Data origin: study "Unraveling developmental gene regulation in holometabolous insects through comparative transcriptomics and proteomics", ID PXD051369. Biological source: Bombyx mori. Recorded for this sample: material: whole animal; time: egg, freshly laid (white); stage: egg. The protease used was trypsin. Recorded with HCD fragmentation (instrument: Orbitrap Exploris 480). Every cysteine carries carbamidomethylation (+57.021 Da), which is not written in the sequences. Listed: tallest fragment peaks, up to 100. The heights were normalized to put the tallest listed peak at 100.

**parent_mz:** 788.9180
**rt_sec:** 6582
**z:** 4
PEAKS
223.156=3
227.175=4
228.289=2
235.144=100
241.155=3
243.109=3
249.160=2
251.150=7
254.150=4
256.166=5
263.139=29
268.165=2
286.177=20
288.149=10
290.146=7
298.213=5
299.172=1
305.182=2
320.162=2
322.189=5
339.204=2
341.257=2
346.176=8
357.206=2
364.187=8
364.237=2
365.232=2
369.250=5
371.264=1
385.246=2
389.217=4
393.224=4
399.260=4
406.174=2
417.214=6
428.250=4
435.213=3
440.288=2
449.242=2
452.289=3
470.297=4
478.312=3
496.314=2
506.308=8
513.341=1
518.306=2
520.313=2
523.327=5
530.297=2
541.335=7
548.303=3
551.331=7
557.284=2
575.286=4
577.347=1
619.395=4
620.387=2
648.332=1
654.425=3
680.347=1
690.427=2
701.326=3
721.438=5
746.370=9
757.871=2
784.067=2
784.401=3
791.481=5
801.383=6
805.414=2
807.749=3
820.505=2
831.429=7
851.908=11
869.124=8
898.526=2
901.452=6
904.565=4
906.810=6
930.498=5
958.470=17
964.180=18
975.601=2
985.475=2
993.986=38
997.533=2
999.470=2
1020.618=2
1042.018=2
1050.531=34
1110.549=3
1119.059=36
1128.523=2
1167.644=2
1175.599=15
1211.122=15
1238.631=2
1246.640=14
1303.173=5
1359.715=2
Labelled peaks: 223.156 = internal LH-CO, 227.175 = internal LL, 235.144 = a2, 251.150 = internal LH, 256.166 = internal LAA, 263.139 = b2, 268.165 = internal TAL-H2O, 286.177 = internal TAL, 288.149 = y4^2+, 290.146 = y2, 298.213 = internal ALL, 299.172 = internal LAN, 322.189 = internal ALH, 346.176 = b3-H2O, 364.187 = b3, 364.237 = internal LHL, 369.250 = internal ALLA, 385.246 = internal VTAL, 393.224 = internal AALH, 399.260 = internal TALL, 417.214 = b4-H2O, 518.306 = b10-H2O^2+, 520.313 = a5, 530.297 = b5-H2O, 548.303 = b5, 557.284 = y4-H2O, 575.286 = y4, 701.326 = y11^2+, 746.370 = y19^3+, 757.871 = y12^2+, 784.067 = y20^3+, 784.401 = parent-H2O^4+, 801.383 = y13^2+, 807.749 = y21^3+, 831.429 = y22^3+, 851.908 = y14^2+, 869.124 = y23^3+, 898.526 = b9-H2O, 901.452 = y15^2+, 906.810 = y24^3+, 930.498 = y25^3+, 958.470 = y16^2+, 964.180 = y26^3+, 985.475 = y17-NH3^2+, 993.986 = y17^2+, 999.470 = y8-H2O, 1042.018 = y18-NH3^2+, 1050.531 = y18^2+, 1110.549 = y19-NH3^2+, 1119.059 = y19^2+, 1128.523 = y9-NH3, 1175.599 = y20^2+, 1211.122 = y21^2+, 1246.640 = y22^2+, 1303.173 = y23^2+, 1359.715 = y24^2+
Possible peptides:
- YVTALLAALHLANVTSLQQQQQADREDR [0.99]
Modifications: none
Formula: C135H222N42O45
Share of listed intensity explained: 81%
Backbone bonds with an ion: 18 of 27
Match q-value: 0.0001
Protein match: PLIN (PLIN, B9VTR4)
Residues: 236-263
Precursor neutral mass: 3151.643 Da
Order not shown by the fragments: Y1-V2, Q18-D24, R25-E26, D27-R28